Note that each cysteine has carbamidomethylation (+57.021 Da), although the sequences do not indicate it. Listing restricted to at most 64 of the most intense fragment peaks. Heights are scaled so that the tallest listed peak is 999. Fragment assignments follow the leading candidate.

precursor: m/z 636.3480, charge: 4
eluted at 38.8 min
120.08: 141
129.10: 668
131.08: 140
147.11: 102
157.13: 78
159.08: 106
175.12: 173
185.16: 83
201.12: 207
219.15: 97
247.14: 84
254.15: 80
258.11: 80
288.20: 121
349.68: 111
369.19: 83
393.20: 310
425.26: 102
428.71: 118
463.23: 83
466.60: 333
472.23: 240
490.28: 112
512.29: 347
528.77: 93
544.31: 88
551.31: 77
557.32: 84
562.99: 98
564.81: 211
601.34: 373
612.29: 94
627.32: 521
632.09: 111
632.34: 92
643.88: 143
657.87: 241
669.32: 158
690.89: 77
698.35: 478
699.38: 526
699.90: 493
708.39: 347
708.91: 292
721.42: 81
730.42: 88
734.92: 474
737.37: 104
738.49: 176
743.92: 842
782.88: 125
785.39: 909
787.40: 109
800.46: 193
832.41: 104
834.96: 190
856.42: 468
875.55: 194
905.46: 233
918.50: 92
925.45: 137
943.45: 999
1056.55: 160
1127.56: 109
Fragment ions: 175.12: y1+ +R, 288.20: y2+ +I, 425.26: y3+ +H, 512.29: y4+ +S, 627.32: y5+ +D, 698.35: y6+ +A, 349.68: y6++, 785.39: y7+ +S, 393.20: y7++, 856.42: y8+ +A, 428.71: y8++, 943.45: y9+ +S, 472.23: y9++, 1056.55: y10+ +I, 528.77: y10++, 1127.56: y11+ +A, 738.49: b7+, 875.55: b8+ +H, 544.31: b10++ +PD, 601.34: b11++ +N, 657.87: b12++ +I, 708.39: b13++ +T, 743.92: b14++ +A, 800.46: b15++ +I, 562.99: b16+++ +S, 925.45: y9-H2O+, 463.23: y9-H2O++, 699.90: b13-NH3++, 734.92: b14-H2O++, 834.96: b16-H2O++, 632.09: p-NH3++++, 131.08: internal-SA-CO, 159.08: internal-SA, 201.12: internal-IS, 632.34: p-NH3++++ iso1
Sequences that fit:
  KINAVVLHPDNITAISASADSHIR | confident, 99%
Mods: none; Error: -1.4 ppm; Backbone bonds with an ion: 16 of 23; Neutral mass: 2541.363 Da; Order taken from the database: K1-L7, P9-D10

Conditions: Sample species: Caenorhabditis elegans. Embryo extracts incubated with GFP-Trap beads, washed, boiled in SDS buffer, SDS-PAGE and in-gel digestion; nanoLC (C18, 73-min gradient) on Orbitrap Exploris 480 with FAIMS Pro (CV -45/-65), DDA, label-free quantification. Recorded for this sample: material: embryos; treatment: heat stress (26 °C); extract: GFP-Trap immunoprecipitation. The proteins were cleaved with trypsin. Instrument: Orbitrap Exploris 480, HCD.